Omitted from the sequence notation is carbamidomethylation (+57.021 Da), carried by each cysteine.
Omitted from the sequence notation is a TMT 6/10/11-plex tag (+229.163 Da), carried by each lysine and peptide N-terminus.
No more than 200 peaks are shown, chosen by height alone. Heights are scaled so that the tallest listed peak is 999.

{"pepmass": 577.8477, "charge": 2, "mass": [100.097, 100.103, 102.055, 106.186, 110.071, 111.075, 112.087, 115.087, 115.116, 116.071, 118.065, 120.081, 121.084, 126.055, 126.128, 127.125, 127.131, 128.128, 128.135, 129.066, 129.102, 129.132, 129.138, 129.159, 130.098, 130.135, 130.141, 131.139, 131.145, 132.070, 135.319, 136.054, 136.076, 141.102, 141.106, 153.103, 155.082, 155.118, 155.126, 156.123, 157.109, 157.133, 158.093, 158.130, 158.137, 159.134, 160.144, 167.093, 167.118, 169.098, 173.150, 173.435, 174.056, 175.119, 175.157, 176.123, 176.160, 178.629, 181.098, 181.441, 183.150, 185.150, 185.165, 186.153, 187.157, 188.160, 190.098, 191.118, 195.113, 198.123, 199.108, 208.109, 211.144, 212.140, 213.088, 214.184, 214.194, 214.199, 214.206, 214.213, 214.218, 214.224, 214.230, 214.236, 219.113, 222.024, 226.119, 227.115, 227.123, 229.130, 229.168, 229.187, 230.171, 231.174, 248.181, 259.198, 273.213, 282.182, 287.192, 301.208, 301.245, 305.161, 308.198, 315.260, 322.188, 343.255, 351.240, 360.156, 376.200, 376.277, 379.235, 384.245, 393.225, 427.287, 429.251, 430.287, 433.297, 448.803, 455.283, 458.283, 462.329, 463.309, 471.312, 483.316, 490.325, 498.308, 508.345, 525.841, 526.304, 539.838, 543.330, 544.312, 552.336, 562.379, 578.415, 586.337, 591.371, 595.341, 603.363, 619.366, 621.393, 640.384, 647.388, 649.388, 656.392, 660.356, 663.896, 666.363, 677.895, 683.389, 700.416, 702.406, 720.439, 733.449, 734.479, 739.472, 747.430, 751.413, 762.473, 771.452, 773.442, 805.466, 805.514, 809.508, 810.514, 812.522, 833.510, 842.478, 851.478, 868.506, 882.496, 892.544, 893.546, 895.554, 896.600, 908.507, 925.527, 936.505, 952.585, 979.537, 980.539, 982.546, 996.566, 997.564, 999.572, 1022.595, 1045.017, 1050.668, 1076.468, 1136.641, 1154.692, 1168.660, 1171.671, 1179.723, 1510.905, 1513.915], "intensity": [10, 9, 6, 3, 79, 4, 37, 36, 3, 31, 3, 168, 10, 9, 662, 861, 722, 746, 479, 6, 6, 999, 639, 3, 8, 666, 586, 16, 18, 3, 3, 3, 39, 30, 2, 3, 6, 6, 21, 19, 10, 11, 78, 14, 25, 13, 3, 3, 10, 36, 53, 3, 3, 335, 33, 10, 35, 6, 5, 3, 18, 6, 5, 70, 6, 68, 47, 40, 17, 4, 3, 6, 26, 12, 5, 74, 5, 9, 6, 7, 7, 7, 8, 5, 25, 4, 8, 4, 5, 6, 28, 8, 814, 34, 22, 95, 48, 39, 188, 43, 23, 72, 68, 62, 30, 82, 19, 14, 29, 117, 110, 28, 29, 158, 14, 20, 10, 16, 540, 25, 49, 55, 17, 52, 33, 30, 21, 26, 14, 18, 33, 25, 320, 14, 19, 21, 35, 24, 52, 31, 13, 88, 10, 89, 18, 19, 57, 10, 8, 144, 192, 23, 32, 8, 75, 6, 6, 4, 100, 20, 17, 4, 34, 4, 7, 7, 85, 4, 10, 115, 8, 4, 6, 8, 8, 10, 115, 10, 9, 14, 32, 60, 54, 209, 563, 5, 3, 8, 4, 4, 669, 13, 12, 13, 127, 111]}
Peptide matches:
* GPAPPLAFR, probability 0.99
Elemental formula: C52[13C]4H88N13[15N]O12 | Precursor error: -0.2 ppm | Intensity explained: 74% | Protein match: Proline-rich protein 36 (PRR36, Q9H6K5) | Taxon: Homo sapiens | Order not shown by the fragments: none
Peak assignments:
112.087 immonium R-17
120.081 immonium F
121.084 immonium F+i
126.128 reporter ion
127.125 reporter ion
127.131 reporter ion
128.128 reporter ion
128.135 reporter ion
129.132 reporter ion
129.138 reporter ion
130.135 reporter ion
130.141 reporter ion
131.139 reporter ion
131.145 reporter ion
157.109 y1-18
158.093 y1-17
175.119 y1
176.123 y1+i
230.171 tag ion
231.174 tag ion+i
259.198 a1
282.182 int(PLA)
287.192 b1
305.161 y2-17
308.198 int(PPL)
322.188 y2
376.200 y3-17
379.235 int(APPL)
384.245 b2
393.225 y3
427.287 a3
429.251 int(PLAF)
455.283 b3
526.304 int(PPLAF)
552.336 b4
586.337 y5-17
603.363 y5
621.393 a5
649.388 b5
683.389 y6-17
700.416 y6
734.479 a6
762.473 b6
771.452 y7
805.514 a7
833.510 b7
851.478 y8-17
868.506 y8
1154.692 prec

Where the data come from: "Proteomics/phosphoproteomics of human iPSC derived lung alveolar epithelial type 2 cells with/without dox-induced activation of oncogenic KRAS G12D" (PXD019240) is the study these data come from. The biological source of the sample is Homo sapiens. The sample: strain: iPSC line with NKX2-1 GFP and SFTPC tdTomato reporters; material: iPSC-derived alveolar epithelial type 2 cells; genotype: doxycycline-inducible KRAS G12D in AAVS1; extract: whole proteome; tmt mix: doxycycline vs vehicle. Proteins were subjected to digestion with trypsin. Tandem mass spectra were obtained on Q Exactive HF-X. The software merged each recognised isotope cluster into one peak at charge 1.